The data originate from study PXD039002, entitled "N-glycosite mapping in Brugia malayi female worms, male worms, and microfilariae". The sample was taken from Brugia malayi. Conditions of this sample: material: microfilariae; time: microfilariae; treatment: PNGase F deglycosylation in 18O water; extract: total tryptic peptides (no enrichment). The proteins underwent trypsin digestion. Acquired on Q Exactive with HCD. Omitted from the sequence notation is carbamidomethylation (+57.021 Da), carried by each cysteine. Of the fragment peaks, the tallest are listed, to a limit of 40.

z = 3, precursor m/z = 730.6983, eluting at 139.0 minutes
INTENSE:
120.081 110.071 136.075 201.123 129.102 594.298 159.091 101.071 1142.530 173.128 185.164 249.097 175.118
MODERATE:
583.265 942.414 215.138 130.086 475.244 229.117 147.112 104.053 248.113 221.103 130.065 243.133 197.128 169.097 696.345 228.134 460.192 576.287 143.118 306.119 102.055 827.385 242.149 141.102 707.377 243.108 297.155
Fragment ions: 110.071 [imm(H)] | 136.075 [imm(Y)] | 201.123 [TV internal] | 594.298 [b6+] | 101.071 [a1+] | 1142.530 [y10+] | 173.128 [TV-CO internal] | 249.097 [b2-NH3+] | 175.118 [y1+] | 583.265 [y5+] | 942.414 [y8+] | 475.244 [b9++] | 104.053 [imm(M)] | 248.113 [b2-H2O+] | 696.345 [y6+] | 576.287 [b6-H2O+] | 306.119 [b3-NH3+] | 827.385 [y7+] | 242.149 [IQ internal] | 707.377 [b7+] | 243.108 [QN internal]
Sequence: QHGATVIQNVTVDMLYGGMR (fairly confident, 90%)
Molecular formula: C93H152N28O29S2; Calculated mass: 2189.0721 Da; Protein match: Citrate synthase (bma-cts-1, A0A0H5S3C9); Protein positions: 108-127; Measured neutral mass: 2189.073 Da